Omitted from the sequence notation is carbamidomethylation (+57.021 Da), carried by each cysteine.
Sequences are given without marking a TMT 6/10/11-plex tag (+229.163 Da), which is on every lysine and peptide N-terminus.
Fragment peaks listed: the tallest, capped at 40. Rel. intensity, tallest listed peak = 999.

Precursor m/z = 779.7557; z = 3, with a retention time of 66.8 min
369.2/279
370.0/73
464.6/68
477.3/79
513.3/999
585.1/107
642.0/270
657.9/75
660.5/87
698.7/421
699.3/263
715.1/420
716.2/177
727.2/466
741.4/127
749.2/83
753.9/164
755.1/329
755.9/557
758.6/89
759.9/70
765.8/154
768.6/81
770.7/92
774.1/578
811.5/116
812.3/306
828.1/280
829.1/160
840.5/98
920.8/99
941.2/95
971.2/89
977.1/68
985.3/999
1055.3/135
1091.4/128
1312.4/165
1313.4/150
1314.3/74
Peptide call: IRPLNSDGSLNLLGCEPPR
ID confidence: very high, 99%
Close rivals: nothing close
Modifications: only the fixed ones
Calculated monoisotopic mass: 2336.2474 Da
Mass error: -0.9 ppm
Explained intensity: 65%
Backbone bonds with an ion: 8 of 18
Source protein: Serine/threonine-protein kinase MRCK beta (Cdc42bpb, Q7TT50)
Residues: 1505-1523
Protein's organism: Mus musculus
Order taken from the database: I1-D7, G8-L10, P17-R19
Peak identities: 513.3 = b7++ | 985.3 = b16++ | 755.9 = b12++ | 698.7 = b11++ | 715.1 = y6+ | 812.3 = b13++ | 828.1 = y7+ | 369.2 = y3+ | 642.0 = b10++ | 716.2 = y6+ 13C | 1312.4 = y12+ | 829.1 = y7+ 13C | 1313.4 = y12+ 13C | 1055.3 = y9+ | 585.1 = b9++ or y10++ | 920.8 = b15++ | 840.5 = b14++ | 941.2 = y8+ | 657.9 = y5+ | 370.0 = y3+ 13C

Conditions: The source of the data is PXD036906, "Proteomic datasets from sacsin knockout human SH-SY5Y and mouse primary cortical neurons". Sampled organism(s): Mus musculus. Proteolytic enzyme: trypsin. Fragmentation technique: CID. MS2 resolution: low (0.5 m/z tolerance).